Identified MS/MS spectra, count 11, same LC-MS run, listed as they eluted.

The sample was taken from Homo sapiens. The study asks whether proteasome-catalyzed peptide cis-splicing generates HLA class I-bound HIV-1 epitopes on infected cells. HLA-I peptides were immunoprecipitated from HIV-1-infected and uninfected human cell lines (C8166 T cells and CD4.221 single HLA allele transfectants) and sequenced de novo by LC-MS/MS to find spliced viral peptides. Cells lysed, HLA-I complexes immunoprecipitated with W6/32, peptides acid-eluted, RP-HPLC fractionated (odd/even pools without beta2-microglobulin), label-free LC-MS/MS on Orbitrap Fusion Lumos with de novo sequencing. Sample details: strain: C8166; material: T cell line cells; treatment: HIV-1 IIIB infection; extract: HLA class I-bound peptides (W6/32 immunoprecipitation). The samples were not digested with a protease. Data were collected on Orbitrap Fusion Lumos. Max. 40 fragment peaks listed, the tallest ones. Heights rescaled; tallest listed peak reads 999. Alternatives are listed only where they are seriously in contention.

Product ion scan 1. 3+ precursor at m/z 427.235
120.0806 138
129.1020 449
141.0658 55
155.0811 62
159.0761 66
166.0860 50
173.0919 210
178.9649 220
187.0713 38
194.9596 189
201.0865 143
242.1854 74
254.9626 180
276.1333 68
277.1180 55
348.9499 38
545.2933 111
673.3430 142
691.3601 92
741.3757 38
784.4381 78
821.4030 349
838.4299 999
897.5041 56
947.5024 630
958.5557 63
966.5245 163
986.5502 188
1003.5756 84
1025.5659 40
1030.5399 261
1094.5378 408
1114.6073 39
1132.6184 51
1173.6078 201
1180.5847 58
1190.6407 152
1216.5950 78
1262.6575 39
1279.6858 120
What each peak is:
120.0806	immonium F
166.0860	y1
173.0919	a2
201.0865	b2
276.1333	y2-H2O
277.1180	y2-NH3
545.2933	internal-PGRPH
741.3757	y6
821.4030	y7-NH3
838.4299	y7
958.5557	a9
966.5245	y8
986.5502	b9
1114.6073	b10
1190.6407	y10-H2O
1279.6858	precursor
Candidate: AELKPGRPHQF (very strong)

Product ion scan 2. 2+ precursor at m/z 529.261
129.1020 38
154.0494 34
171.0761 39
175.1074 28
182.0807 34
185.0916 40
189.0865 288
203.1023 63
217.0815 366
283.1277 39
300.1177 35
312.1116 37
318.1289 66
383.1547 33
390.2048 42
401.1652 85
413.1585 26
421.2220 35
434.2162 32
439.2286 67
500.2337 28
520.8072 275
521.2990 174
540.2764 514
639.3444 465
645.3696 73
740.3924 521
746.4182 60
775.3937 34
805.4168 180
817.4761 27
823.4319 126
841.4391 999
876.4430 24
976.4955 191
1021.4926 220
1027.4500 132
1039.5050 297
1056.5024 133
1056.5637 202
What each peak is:
175.1074	internal-TT-CO
182.0807	y1
185.0916	internal-TT-H2O
189.0865	a2
203.1023	internal-TT
217.0815	b2
283.1277	y2
300.1177	b3-H2O
318.1289	b3
401.1652	b4-H2O
421.2220	y7(2+)
439.2286	y3
500.2337	b5-H2O
540.2764	y4
639.3444	y5
740.3924	y6
775.3937	b7
823.4319	y7-H2O
841.4391	y7
876.4430	b8
Candidate: SETTVTRTY (very strong)

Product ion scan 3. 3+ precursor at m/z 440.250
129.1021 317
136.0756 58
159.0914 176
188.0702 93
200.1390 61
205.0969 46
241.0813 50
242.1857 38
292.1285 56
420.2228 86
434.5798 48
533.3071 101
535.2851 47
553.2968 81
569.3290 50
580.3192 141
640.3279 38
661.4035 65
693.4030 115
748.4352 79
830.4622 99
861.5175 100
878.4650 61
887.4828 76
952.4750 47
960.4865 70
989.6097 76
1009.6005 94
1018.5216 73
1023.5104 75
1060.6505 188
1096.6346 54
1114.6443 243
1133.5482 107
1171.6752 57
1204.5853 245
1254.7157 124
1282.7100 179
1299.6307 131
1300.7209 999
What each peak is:
159.0914	immonium W
205.0969	y1
241.0813	b2-H2O
292.1285	y2
420.2228	y3
533.3071	y4
553.2968	b5-H2O
640.3279	b6-H2O
661.4035	y5
748.4352	y6
861.5175	y7
989.6097	y8
1009.6005	b9-H2O
1060.6505	y9
1096.6346	b10-H2O
1114.6443	b10
1171.6752	y10-H2O
Candidate: EEAKLSKIKSW (very strong)

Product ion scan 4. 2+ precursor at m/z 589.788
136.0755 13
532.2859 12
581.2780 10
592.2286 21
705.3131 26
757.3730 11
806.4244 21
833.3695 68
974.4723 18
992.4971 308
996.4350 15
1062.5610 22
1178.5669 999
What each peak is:
581.2780	precursor-NH3(2+)
757.3730	y5-NH3
974.4723	b8
992.4971	y7
1178.5669	precursor
Candidate: ADFAQERRW (strong)
Likely interfering peptide: HEMGHIQYY (2+, m/z 589.26): b5 592.2286, b6 705.3131, b7 833.3695, b8 996.4350

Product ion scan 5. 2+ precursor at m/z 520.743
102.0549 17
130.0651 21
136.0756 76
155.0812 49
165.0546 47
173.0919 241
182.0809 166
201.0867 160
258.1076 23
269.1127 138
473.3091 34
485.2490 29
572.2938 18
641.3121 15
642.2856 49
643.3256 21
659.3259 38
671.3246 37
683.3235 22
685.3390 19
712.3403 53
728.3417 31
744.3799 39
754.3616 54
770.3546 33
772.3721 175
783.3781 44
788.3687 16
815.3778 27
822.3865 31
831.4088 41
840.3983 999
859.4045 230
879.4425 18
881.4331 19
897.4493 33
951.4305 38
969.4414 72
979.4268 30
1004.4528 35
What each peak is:
102.0549	immonium E
136.0756	immonium Y
173.0919	a2
182.0809	y1
201.0867	b2
258.1076	b3
269.1127	y2
485.2490	b5
643.3256	a6
671.3246	b6
712.3403	y5
744.3799	a7
754.3616	b7-H2O
772.3721	b7
783.3781	y6
822.3865	y7-H2O
831.4088	a8
840.3983	y7
859.4045	b8
951.4305	y8-H2O
969.4414	y8
Candidate: AEGARWTSY (very strong)

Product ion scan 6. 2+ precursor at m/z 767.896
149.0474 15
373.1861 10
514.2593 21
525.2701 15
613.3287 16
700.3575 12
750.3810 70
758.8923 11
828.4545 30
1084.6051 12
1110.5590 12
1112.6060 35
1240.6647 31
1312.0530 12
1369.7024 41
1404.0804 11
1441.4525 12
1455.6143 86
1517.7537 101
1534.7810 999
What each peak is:
514.2593	b4
613.3287	b5
700.3575	b6
758.8923	precursor-H2O(2+)
828.4545	b7
1084.6051	a10
1112.6060	b10
1240.6647	b11
1369.7024	b12
1534.7810	precursor
Candidate: RELDVSKNGIQEF (strong)

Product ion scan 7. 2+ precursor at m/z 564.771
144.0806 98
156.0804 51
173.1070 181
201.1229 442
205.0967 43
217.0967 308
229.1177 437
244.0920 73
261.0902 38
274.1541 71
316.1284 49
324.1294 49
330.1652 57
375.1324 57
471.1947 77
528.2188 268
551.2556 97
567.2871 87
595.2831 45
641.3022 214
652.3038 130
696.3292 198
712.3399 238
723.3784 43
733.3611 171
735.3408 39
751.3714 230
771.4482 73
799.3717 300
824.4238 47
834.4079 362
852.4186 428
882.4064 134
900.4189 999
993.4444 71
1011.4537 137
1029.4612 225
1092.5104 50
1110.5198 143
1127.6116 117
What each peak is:
201.1229	a2
205.0967	y1
229.1177	b2
316.1284	y2-H2O
324.1294	internal-GHE
330.1652	b3
471.1947	y3
528.2188	y4
641.3022	y5
712.3399	y6
799.3717	y7
882.4064	y8-H2O
900.4189	y8
1011.4537	y9-H2O
1029.4612	y9
Candidate: VETSALGHEW (very strong)

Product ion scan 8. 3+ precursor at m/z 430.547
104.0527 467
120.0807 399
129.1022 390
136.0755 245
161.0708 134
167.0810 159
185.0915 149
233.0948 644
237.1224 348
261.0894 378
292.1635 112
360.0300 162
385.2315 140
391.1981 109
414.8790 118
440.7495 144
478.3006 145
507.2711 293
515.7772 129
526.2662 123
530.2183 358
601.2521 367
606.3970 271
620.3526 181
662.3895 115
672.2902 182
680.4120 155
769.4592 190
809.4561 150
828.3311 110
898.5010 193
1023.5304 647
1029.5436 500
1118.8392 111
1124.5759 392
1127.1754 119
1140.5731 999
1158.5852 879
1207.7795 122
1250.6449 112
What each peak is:
104.0527	immonium M
120.0807	immonium F
136.0755	immonium Y
233.0948	a2
237.1224	y2
261.0894	b2
292.1635	internal-YK
385.2315	y6(2+)
440.7495	y7-H2O(2+)
478.3006	y4
606.3970	y5
769.4592	y6
898.5010	y7
1029.5436	y8
1140.5731	y9-H2O
1158.5852	y9
Candidate: MEMEYKKLFA (very strong)

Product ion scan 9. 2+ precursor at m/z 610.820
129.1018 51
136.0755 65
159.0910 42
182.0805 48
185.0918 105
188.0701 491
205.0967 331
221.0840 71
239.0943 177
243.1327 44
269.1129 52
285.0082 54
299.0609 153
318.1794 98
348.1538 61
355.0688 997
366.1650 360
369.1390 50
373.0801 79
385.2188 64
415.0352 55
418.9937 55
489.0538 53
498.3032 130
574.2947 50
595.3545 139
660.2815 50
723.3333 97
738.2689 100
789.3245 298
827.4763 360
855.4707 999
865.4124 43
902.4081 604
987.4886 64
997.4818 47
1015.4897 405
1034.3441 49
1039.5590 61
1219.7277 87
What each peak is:
136.0755	immonium Y
182.0805	y1
269.1129	y2
348.1538	y3-H2O
366.1650	y3
385.2188	b3
498.3032	b4
595.3545	b5
723.3333	y6
827.4763	a7
855.4707	b7
1039.5590	b9
Candidate: RLDLPPYPSY (very strong)

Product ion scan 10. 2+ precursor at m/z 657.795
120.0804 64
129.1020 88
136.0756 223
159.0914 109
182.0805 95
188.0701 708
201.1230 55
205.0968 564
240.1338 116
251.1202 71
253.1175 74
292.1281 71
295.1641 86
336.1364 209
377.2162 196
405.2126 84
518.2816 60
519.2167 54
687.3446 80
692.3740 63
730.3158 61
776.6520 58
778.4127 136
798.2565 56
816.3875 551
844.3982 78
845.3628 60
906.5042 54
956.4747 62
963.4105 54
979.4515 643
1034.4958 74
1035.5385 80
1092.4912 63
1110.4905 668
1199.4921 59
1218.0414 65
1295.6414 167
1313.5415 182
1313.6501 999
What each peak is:
120.0804	immonium F
136.0756	immonium Y
159.0914	immonium W
205.0968	y1
240.1338	b2-H2O
336.1364	y2
687.3446	b6
816.3875	b7
979.4515	b8
1110.4905	b9
Candidate: KENPFAEYMW (strong)

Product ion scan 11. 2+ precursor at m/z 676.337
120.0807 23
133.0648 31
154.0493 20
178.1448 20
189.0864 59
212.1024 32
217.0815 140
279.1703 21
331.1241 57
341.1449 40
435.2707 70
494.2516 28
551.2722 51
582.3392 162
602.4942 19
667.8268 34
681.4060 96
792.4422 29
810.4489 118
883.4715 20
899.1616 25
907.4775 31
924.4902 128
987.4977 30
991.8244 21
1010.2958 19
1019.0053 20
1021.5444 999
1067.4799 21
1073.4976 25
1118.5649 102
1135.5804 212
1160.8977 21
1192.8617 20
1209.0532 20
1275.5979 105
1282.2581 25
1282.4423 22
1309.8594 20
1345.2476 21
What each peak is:
120.0807	immonium F
189.0864	a2
212.1024	internal-NP
217.0815	b2
279.1703	y2
331.1241	b3
341.1449	internal-ENP
435.2707	y3
582.3392	y4
667.8268	precursor-NH3(2+)
681.4060	y5
792.4422	y6-H2O
810.4489	y6
924.4902	y7
1021.5444	y8
1073.4976	b9
1118.5649	y9-NH3
1135.5804	y9
Candidate: SENPNEVFRFL (very strong)